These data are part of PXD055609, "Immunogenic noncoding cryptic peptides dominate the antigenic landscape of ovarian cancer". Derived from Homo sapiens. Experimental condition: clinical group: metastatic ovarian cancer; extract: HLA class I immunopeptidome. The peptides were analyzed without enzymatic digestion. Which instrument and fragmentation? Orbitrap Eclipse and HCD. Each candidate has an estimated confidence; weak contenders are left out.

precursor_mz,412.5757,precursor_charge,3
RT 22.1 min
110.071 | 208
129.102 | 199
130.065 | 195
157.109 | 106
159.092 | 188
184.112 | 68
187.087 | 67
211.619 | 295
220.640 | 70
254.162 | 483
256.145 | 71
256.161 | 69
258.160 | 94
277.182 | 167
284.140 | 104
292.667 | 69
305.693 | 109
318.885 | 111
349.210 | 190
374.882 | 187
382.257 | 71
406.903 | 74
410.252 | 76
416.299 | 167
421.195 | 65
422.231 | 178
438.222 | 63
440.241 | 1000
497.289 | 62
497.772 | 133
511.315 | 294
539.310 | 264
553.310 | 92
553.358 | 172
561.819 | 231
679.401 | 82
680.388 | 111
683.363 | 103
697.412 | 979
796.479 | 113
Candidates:
- RPWVSGHRKL (secure, 99%)
Elemental formula: C56H90N20O12; Error: +0.5 ppm; Explained intensity: 73%; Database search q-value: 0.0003; From protein: Coagulation factor XIII A chain (F13A1, P00488); Protein positions: 697-706
Labelled peaks:
Imm-H: 110.071
Imm-W: 159.092
b3-H2O 2+: 211.619
b2: 254.162
int PW-CO: 256.145
y4 2+: 277.182
int PW: 284.140
y5 2+: 305.693
y6 2+: 349.210
precursor-NH3 3+: 406.903
y3: 416.299
b3-H2O: 422.231
int SGHR: 438.222
b3: 440.241
a4: 511.315
b4: 539.310
y4: 553.358
y6-H2O: 679.401
y6-NH3: 680.388
b6: 683.363
y6: 697.412
y7: 796.479